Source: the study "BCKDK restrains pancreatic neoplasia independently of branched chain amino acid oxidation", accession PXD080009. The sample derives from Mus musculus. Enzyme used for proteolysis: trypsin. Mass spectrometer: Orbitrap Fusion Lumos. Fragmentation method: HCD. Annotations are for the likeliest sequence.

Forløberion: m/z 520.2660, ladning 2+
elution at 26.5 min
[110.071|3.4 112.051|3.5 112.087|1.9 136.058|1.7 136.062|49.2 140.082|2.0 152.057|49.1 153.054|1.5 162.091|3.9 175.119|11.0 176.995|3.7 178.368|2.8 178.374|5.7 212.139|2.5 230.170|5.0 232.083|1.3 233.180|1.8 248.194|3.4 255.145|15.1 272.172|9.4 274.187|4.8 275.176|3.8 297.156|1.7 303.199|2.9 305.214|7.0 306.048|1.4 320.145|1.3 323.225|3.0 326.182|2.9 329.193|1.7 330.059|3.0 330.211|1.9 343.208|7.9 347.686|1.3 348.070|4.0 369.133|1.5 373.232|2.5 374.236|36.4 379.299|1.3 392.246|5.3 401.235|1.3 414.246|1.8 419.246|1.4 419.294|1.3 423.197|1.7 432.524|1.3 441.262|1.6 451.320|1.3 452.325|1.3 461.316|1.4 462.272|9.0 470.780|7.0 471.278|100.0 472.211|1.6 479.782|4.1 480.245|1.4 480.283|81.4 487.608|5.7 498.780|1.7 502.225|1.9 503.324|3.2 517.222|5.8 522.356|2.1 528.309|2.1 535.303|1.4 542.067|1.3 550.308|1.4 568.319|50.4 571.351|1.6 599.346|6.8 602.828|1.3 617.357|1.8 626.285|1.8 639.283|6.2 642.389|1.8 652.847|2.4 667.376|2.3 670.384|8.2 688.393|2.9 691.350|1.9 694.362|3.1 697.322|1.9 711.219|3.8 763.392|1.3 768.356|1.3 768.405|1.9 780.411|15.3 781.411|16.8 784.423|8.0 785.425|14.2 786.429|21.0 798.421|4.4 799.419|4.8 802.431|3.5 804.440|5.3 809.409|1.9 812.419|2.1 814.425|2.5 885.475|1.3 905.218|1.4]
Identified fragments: {"112.087": "imm. R-NH3", "175.119": "y(1)", "255.145": "y(2)-NH3", "272.172": "y(2)", "297.156": "int PGAA", "305.214": "cleaved tag", "326.182": "y(3)-NH3", "343.208": "y(3)", "414.246": "y(4)", "471.278": "precursor-H3PO4 2+", "472.211": "b(1)", "528.309": "b(3)-H3PO4", "568.319": "y(6)", "599.346": "b(4)-H3PO4", "626.285": "b(3)", "670.384": "b(5)-H3PO4", "697.322": "b(4)", "768.356": "b(5)"}
Possible sequences:
1. (tmtpro)-S(ph)PGAAPR (99%)
Mods: a TMTpro tag on the N-terminus and phosphorylation on S1
Theoretical neutral mass: 1038.5184 Da
Precursor mass error: -0.9 ppm
Backbone bonds with an ion: 5 of 6
Taxon: Mus musculus
Observed mass: 1038.517 Da
Residues the ladder does not order: P2-G3